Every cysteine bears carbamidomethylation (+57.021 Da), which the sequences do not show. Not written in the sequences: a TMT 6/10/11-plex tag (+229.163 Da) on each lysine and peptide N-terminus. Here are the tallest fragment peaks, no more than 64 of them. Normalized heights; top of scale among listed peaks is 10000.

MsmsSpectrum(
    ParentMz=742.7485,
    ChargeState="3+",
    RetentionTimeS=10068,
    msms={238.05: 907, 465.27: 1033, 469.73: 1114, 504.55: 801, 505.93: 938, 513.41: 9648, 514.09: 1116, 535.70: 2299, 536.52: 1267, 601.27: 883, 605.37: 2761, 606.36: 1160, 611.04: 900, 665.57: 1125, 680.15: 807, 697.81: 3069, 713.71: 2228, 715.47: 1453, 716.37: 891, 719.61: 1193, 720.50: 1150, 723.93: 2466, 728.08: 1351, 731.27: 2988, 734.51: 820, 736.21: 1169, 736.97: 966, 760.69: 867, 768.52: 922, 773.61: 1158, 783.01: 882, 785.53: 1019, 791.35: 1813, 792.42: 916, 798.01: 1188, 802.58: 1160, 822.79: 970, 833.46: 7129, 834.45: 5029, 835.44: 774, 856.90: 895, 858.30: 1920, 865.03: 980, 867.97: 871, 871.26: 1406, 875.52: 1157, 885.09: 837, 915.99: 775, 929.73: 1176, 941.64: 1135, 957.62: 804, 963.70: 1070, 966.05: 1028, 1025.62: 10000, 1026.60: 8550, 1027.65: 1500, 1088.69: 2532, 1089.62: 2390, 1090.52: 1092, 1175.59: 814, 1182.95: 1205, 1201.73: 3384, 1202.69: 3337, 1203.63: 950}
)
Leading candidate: LYVPMPTGIPHENIFIR
Match probability: 0.99
Runners-up: none close
Molecular formula: C102[13C]4H165N24[15N]O25S | Calculated monoisotopic mass: 2225.2234 Da | Precursor error: +0.1 ppm | Backbone bonds with an ion: 6 of 16 | Protein's organism: Homo sapiens | Residues whose order the peaks leave open: L1-V3, P4-M5, P6-G8, P10-H11, N13-R17
Annotated peaks: 513.41 = y8^2, 601.27 = b9^2, 605.37 = b3, 606.36 = b3 13C, 697.81 = y12^2, 783.01 = b12^2, 791.35 = y6, 792.42 = y6 13C, 833.46 = b5, 1025.62 = y8, 1088.69 = b8, 1201.73 = b9

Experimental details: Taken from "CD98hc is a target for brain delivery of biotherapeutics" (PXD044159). Organism of origin: Homo sapiens. Proteolysis: trypsin. MS2 spectra: CID, acquired on Orbitrap Fusion. Fragment m/z values are accurate only to about 0.5.